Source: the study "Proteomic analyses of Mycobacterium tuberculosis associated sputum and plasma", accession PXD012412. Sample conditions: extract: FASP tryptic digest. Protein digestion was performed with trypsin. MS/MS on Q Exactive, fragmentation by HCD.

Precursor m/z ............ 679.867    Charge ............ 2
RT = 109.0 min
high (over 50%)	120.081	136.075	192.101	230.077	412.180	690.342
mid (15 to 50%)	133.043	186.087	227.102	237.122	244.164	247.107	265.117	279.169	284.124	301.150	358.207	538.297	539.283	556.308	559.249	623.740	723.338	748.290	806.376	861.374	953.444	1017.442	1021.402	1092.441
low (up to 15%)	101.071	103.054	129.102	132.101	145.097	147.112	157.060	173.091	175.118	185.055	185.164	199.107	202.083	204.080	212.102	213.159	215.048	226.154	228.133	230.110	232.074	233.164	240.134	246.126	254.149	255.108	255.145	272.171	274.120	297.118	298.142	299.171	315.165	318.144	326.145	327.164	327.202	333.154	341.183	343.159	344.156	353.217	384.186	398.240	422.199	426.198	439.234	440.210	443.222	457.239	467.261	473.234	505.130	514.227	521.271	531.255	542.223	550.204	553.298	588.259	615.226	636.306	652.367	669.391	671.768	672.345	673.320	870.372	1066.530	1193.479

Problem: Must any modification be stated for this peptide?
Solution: None to report.

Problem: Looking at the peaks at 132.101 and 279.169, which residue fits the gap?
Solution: The gap amounts to 147.068; the matching residue is phenylalanine (F) at residue mass 147.068.

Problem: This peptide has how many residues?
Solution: The peptide has 13 residues.

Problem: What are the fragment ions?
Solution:
- imm. F, 120.08
- int PEGQ, 412.18
- y6, 690.34
- y2, 279.17
- b6, 556.31
- int PEGQF, 559.25
- b6-H2O, 538.30
- b6-NH3, 539.28
- int PEG, 284.12
- a2, 185.16
- b3, 327.20
- b2, 213.16
- int NASA, 344.16
- b7-NH3, 652.37
- y1, 132.10
- b7, 669.39
- int LNA, 299.17
- b4, 398.24
- int GQF, 333.15
- imm. Q, 101.07
- b5-H2O, 467.26
- y6-NH3, 673.32

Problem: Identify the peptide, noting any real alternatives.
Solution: VLNASAIPEGQFI
Confidence: near certain

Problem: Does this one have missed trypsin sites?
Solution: Missed cleavages: none.

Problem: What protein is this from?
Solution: Myosin-2 (MYH2, Q9UKX2, Homo sapiens), residues 730 to 742 (shared; other genes: 4).